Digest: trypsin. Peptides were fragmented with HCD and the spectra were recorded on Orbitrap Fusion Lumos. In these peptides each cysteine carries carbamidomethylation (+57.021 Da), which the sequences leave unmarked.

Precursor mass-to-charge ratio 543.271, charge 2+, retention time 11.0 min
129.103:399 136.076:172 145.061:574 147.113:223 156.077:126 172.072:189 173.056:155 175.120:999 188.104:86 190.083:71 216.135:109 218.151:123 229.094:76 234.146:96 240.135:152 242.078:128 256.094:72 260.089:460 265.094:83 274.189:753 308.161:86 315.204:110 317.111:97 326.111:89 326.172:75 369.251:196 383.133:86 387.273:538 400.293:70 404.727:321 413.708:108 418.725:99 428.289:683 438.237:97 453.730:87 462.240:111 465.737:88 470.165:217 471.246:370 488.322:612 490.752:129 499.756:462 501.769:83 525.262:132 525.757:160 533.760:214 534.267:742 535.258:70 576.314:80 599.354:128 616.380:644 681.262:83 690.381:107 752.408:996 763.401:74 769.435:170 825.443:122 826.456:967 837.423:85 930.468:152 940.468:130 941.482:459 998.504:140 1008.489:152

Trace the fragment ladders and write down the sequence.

At charge 2+, a precursor m/z of 543.271 gives a neutral mass of 1084.527 Da.

y series read C-terminus first; origin at water plus a proton (19.018):
y1 175.120: +156.102 = R
y2 274.189: +99.069 = V
y3 387.273: +113.084 = L/I
y4 488.322: +101.049 = T
y5 616.380: +128.058 = Q
y6 769.435: +153.055 = H(+15.99)
y7 826.456: +57.021 = G
y8 941.482: +115.026 = D
y9 998.504: +57.022 = G
Whole peptide (MH+) minus the last y ion: 87.03 = S

b series (read from the N-terminus; start 1.007, a proton):
b2 145.061: +144.054 = a gap that could be G + S
b3 260.089: +115.028 = D
b4 317.111: +57.022 = G
b5 470.165: +153.054 = H(+15.99)

The matching peptide is SGDGH(+15.99)QTLVR; 1084.526 Da is its calculated mass. Telling L from I takes more than these masses.

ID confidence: probable, 90%
Ions assigned: y1 = 175.120, y2 = 274.189, y3 = 387.273, y4 = 488.322, y5 = 616.380, y6 = 769.435, y7 = 826.456, y8 = 941.482, y8²⁺ = 471.246, y9 = 998.504, y9²⁺ = 499.756, b2 = 145.061, b3 = 260.089, b4 = 317.111, b5 = 470.165, y5-NH3 = 599.354, y6-NH3 = 752.408, y7-H2O²⁺ = 404.727, y8-H2O²⁺ = 462.240, y9-H2O²⁺ = 490.752, b3-H2O = 242.078, b7-H2O = 681.262, parent-H2O²⁺ = 534.267, int GD = 173.056, int DGH(+15.99) = 326.111, int GDGH(+15.99) = 383.133